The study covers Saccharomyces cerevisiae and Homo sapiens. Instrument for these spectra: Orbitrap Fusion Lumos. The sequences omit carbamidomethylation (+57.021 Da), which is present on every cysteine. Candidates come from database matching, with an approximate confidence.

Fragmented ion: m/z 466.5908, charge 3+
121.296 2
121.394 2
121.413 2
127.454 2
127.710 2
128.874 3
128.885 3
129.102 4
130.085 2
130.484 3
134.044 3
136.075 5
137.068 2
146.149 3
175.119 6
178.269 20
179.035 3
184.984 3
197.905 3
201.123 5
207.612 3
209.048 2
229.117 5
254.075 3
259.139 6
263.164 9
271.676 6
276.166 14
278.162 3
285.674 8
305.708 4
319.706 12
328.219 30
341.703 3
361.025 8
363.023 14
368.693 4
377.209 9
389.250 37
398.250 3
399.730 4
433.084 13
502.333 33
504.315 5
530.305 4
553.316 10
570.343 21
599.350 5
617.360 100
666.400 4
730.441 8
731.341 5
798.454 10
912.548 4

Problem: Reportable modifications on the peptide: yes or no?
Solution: Affirmative: phosphorylation on S4.

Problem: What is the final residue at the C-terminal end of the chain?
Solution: Arginine, written R.

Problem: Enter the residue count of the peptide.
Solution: 11 residues.

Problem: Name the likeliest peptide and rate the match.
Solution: {"KKMS[+79.9663]LIDLLTR": "secure"}

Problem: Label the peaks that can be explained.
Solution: 175.119 y1; 276.166 y2; 389.250 y3; 502.333 y4; 617.360 y5; 730.441 y6; 129.102 b2++; 259.139 y2-NH3; 599.350 y5-H2O; 912.548 y8-H3PO4; 570.343 b5-H3PO4; 285.674 b5-H3PO4++; 798.454 b7-H3PO4; 399.730 b7-H3PO4++; 201.123 int. ID-CO; 229.117 int. ID; 328.219 int. LLT

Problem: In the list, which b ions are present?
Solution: b2.

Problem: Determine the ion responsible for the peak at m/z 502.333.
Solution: The peak at m/z 502.333 is y4: the last 4 residues (LLTR), charge 1+.

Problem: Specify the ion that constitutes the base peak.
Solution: The peak at m/z 617.360 comes from y5, that is, the last 5 residues (DLLTR), charge 1+.